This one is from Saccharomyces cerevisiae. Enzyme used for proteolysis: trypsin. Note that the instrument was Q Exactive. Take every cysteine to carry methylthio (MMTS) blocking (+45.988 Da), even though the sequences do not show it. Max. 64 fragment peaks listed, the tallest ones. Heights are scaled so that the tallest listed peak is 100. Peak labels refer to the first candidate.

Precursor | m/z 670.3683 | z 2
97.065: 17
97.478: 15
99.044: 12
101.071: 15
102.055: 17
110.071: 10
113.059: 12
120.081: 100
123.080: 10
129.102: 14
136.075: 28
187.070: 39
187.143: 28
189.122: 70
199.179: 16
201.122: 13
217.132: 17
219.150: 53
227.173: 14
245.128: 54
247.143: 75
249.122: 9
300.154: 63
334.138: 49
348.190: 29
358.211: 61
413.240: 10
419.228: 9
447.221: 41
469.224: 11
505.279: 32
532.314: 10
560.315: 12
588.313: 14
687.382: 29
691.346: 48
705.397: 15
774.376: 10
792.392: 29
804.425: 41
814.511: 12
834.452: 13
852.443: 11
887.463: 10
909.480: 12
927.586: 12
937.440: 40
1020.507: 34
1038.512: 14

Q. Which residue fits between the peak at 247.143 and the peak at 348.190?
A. Spacing 101.047 -> threonine (T), residue mass 101.048.

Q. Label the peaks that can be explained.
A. imm(E) = 102.055, imm(F) = 120.081, y2 = 189.122, a2 = 219.150, b2 = 247.143, internal GEL = 300.154, internal FGE = 334.138, b3 = 348.190, internal PFL = 358.211, y4-H2O = 413.240, internal LFGE = 447.221, internal PFLF = 505.279, b6-H2O = 687.382, b6 = 705.397, b7-H2O = 834.452, b8 = 909.480, b9-H2O = 1020.507, b9 = 1038.512

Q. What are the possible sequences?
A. VFTPFLFGELIG
Confidence in the match: almost certain, 99%

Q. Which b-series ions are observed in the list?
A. b2, b3, b6, b8 and b9.

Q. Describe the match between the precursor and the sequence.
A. m/z calculated: 670.3685. Resulting error: -0.2 ppm.

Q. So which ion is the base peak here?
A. m/z 120.081, ion imm(F), the immonium ion of phenylalanine.